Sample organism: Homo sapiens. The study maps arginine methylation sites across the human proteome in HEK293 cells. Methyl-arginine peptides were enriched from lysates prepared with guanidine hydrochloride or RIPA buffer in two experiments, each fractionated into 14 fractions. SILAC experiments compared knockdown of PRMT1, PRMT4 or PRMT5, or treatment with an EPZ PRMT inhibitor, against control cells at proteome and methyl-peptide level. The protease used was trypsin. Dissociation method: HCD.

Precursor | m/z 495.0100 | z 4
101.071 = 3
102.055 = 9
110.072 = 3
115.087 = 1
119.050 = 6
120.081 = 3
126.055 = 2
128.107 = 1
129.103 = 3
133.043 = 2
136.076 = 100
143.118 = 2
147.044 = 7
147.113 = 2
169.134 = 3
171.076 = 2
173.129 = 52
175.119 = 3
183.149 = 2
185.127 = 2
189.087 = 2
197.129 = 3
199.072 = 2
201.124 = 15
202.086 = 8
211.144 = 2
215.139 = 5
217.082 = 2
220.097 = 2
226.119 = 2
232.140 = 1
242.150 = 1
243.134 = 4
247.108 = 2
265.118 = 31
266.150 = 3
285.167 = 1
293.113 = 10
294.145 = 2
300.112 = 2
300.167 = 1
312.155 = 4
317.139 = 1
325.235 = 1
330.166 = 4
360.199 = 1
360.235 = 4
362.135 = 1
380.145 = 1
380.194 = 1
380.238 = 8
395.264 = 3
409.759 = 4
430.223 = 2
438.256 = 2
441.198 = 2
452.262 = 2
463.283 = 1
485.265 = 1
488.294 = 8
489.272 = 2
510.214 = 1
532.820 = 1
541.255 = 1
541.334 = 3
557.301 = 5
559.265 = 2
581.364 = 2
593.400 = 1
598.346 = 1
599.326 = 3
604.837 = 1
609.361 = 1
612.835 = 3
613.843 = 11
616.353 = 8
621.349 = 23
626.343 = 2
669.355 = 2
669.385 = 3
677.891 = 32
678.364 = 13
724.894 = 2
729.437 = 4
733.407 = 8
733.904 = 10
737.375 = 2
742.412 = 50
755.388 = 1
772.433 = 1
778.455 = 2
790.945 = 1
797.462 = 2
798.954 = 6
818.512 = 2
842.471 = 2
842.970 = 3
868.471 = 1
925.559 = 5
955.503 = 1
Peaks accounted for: 147.113: y_1, 360.235: y_3, 488.294: y_4, 616.353: y_5, 729.437: y_6, 925.559: y_8, 463.283: y_8++, 541.334: y_9++, 621.349: y_10++, 677.891: y_11++, 452.262: y_11+++, 742.412: y_12++, 798.954: y_13++, 842.471: y_14++, 293.113: b_2, 380.145: b_3, 129.103: y_1-H2O, 599.326: y_5-NH3, 300.167: y_5-NH3++, 532.820: y_9-NH3++, 612.835: y_10-NH3++, 733.407: y_12-H2O++, 733.904: y_12-NH3++, 362.135: b_3-H2O, 265.118: a_2, 169.134: int. PV-CO, 173.129: int. SL-CO, 189.087: int. ES-CO, 197.129: int. PV, 199.072: int. ES-H2O, 201.124: int. SL, 215.139: int. LE-CO, 217.082: int. ES, 242.150: int. LQ, 243.134: int. LE, 312.155: int. ESL-H2O, 317.139: int. C(cam)R, 330.166: int. ESL, 430.223: int. LC(cam)R, 559.265: int. ELC(cam)R, 101.071: immonium Q, 102.055: immonium E, 133.043: immonium C(cam), 136.076: immonium Y, 842.970: y_14++ isotope
Peptide call: YESLELC(cam)RPVLQQGRK at M+1 [90%]
Mods: carbamidomethylation on C7 | Chemical formula: C85H142N26O26S | Theoretical neutral mass: 1975.0309 Da | Source protein: Clathrin heavy chain 1 (CLTC, Q00610) | Residues: 430-445 | Taxon: Homo sapiens | Residues the ladder does not order: Y1-E2, P9-V10, G14-R15